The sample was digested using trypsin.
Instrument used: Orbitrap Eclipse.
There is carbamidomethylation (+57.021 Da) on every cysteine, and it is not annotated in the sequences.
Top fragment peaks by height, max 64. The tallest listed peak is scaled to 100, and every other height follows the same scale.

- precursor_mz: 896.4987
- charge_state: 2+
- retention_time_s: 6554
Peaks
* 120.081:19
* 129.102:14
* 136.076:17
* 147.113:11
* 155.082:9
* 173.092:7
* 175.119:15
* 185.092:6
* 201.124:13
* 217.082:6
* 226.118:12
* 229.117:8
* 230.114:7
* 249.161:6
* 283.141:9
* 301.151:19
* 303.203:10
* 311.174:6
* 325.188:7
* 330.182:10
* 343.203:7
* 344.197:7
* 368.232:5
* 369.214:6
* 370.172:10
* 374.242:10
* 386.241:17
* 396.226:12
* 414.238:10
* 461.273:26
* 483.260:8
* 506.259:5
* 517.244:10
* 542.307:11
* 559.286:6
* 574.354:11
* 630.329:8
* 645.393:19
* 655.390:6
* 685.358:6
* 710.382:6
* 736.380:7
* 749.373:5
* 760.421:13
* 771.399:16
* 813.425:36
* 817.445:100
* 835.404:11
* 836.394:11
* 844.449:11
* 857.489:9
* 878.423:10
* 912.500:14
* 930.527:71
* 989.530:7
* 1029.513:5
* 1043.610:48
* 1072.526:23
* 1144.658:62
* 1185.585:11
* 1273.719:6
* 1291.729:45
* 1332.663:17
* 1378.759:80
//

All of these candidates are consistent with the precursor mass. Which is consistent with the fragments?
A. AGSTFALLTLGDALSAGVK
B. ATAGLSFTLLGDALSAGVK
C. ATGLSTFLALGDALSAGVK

B: ATAGLSFTLLGDALSAGVK.

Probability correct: 99%
Fragment annotation: 147.113 [y1], 303.203 [y3], 374.242 [y4], 461.273 [y5], 574.354 [y6], 645.393 [y7], 760.421 [y8], 817.445 [y9], 930.527 [y10], 1043.610 [y11], 1144.658 [y12], 1291.729 [y13], 1378.759 [y14], 173.092 [b2], 301.151 [b4], 414.238 [b5], 129.102 [y1-H2O], 1273.719 [y13-H2O], 155.082 [b2-H2O], 226.118 [b3-H2O], 283.141 [b4-H2O], 396.226 [b5-H2O], 483.260 [b6-H2O], 630.329 [b7-H2O], 844.449 [b9-H2O], 386.241 [a5], 201.124 [int LS], 230.114 [int TAG], 120.081 [immonium F]